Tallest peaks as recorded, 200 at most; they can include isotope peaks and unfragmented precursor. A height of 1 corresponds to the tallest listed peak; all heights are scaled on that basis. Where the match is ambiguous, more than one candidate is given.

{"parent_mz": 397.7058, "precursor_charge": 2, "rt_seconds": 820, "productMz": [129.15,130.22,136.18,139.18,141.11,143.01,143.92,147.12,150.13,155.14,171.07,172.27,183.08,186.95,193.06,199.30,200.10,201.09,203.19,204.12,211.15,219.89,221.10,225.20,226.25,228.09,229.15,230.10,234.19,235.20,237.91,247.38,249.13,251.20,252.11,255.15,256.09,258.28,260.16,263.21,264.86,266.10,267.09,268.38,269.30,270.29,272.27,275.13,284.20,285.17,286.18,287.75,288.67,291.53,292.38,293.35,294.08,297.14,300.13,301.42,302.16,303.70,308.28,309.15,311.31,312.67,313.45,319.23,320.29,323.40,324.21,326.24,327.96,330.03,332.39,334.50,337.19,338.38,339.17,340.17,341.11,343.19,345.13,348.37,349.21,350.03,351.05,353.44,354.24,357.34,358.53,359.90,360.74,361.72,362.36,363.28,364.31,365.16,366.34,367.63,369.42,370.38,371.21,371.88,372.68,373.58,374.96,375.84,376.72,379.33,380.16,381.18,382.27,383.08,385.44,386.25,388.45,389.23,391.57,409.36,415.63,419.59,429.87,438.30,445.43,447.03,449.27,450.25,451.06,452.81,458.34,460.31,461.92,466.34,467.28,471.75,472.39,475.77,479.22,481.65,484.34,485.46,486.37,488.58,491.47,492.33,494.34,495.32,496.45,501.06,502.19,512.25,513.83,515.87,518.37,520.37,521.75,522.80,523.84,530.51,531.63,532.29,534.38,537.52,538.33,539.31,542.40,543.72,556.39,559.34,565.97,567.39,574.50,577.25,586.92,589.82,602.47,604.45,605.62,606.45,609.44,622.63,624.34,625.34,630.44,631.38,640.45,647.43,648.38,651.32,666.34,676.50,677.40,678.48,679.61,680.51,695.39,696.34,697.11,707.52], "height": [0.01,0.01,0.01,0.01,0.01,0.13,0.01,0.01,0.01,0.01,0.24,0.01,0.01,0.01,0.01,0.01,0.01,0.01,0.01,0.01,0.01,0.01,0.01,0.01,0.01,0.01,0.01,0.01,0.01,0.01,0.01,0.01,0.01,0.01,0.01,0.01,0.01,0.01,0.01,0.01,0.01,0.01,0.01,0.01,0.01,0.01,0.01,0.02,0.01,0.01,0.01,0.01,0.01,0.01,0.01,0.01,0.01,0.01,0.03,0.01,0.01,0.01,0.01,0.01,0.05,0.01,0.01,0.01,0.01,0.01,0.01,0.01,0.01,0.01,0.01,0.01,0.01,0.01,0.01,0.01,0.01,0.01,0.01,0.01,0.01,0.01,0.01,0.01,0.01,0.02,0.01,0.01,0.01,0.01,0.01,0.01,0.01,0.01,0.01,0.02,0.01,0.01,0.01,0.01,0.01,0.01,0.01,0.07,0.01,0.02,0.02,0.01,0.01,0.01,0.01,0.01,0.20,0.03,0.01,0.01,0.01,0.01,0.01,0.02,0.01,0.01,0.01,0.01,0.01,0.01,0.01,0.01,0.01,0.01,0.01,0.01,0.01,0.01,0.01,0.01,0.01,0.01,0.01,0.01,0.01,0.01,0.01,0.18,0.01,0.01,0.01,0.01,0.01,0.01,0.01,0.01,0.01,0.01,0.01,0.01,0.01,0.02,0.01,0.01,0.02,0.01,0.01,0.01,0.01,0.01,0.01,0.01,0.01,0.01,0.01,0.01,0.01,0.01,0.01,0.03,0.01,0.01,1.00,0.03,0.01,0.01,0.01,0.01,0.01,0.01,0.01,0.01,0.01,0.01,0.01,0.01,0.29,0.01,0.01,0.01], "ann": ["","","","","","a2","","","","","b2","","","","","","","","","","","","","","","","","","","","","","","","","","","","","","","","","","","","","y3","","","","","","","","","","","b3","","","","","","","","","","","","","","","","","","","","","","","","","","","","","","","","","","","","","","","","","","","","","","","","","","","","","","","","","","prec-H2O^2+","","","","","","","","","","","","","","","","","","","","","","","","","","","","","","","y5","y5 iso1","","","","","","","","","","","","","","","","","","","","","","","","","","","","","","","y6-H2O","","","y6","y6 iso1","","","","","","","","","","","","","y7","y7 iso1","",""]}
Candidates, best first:
1) VAEGYGAK - 99%
Calculated monoisotopic mass: 793.3970 Da
Precursor mass error: +0.0 ppm
Intensity explained: 68%
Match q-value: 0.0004
Measured neutral mass: 793.397 Da
Stretches of unproven order: G4-Y5, G6-K8

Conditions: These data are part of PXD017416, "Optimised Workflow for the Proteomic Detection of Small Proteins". Organism of origin: Bacillus subtilis subsp. subtilis str. 168. Recorded for this sample: strain: 168 trp+; material: cells; extract: Lys-C digest; method: LTQ Orbitrap Elite, CID. Acquired with CID fragmentation. Fragments were measured at unit resolution, so match them within 0.5 m/z.